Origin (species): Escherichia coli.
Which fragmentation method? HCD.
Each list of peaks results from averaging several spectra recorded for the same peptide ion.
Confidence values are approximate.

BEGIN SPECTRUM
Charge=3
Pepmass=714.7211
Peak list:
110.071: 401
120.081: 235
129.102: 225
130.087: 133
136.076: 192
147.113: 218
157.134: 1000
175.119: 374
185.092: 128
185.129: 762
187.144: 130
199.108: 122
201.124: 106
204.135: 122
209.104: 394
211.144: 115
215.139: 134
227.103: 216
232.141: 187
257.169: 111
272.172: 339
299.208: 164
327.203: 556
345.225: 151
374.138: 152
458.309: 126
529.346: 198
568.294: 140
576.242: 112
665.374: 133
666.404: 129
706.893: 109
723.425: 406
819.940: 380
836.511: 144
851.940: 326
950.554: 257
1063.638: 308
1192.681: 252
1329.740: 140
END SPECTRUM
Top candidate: AIAAIPEM[+15.9949]HELNIGHAIIGR 0.99
Modifications: oxidation on M8
Chemical formula: C94H156N28O27S
Intensity explained: 74%
Order not shown by the fragments: A1-I2, P6-M8, G14-H15
What each peak is:
157.134  a2
185.129  b2
327.203  b4
723.425  y7
110.071  imm(H)
209.104  internal HA
819.940  y15-CH4SO++
175.119  y1
851.940  y15++
1063.638  y10
950.554  y9
1192.681  y11
227.103  internal PE
529.346  y5
232.141  y2
299.208  a4
374.138  internal PEM[+15.9949]
345.225  y3
836.511  y8
1329.740  y12
665.374  y12++
458.309  y4
199.108  internal PE-CO
211.144  internal IP